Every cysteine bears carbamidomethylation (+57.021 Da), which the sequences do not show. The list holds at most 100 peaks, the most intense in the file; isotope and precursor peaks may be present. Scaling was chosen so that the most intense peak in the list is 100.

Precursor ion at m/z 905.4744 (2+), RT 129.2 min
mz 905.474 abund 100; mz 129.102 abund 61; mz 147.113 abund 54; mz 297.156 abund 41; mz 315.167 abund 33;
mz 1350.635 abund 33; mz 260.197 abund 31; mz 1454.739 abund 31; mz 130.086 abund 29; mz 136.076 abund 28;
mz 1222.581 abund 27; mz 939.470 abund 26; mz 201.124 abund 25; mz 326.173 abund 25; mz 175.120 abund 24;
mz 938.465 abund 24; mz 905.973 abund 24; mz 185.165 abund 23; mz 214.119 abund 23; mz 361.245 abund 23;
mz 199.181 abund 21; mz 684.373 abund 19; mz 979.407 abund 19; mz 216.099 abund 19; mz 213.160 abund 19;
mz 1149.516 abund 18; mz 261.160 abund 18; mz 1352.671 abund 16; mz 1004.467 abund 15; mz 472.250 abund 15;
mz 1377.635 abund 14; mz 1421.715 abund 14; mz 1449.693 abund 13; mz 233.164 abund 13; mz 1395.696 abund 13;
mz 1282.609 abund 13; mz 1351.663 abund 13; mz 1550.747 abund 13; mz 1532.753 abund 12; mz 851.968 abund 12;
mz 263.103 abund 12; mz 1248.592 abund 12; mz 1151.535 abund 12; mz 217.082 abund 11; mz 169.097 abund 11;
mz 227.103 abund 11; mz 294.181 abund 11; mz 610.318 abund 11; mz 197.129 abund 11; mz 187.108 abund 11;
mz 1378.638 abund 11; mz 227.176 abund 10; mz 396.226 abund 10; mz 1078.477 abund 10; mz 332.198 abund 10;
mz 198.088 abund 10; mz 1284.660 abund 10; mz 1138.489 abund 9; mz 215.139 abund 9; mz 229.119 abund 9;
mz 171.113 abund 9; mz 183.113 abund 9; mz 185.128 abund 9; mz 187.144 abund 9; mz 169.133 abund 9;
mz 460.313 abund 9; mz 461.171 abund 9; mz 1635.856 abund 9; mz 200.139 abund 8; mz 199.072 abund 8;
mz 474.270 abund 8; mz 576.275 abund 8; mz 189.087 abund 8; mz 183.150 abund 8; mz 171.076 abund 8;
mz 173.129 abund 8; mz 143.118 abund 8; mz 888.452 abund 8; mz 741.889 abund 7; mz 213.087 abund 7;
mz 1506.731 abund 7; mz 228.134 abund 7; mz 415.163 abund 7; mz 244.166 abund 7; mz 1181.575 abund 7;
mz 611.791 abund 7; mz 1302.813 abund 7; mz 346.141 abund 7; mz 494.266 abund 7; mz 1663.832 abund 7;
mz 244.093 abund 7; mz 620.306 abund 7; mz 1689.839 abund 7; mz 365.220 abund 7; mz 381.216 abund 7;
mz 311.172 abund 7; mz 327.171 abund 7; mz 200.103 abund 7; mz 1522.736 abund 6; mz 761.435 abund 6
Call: IVDDFREEFAQVTLK
Estimated probability: 99%
Modifications: none
Formula: C82H128N20O26
Matched intensity: 37%
Protein's organism: Caenorhabditis elegans
Observed mass: 1808.934 Da
Fragment annotation: {"905.474": "precursor++", "129.102": "y1-H2O", "147.113": "y1", "1350.635": "b11", "260.197": "y2", "130.086": "y1-NH3", "1222.581": "b10", "905.973": "precursor++ 13C", "185.165": "a2", "361.245": "y3", "684.373": "y11++", "213.160": "b2", "1004.467": "b8", "1421.715": "a12", "1449.693": "b12", "1550.747": "b13", "1532.753": "b13-H2O", "1151.535": "b9", "460.313": "y4", "576.275": "b9++", "741.889": "y12++", "611.791": "b10++", "1663.832": "b14"}

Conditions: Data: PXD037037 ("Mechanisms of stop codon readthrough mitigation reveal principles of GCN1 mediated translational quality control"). Organisms in this study: Caenorhabditis elegans and Homo sapiens. The proteins were cleaved with trypsin. Fragment spectra were generated by HCD and measured on Q Exactive HF.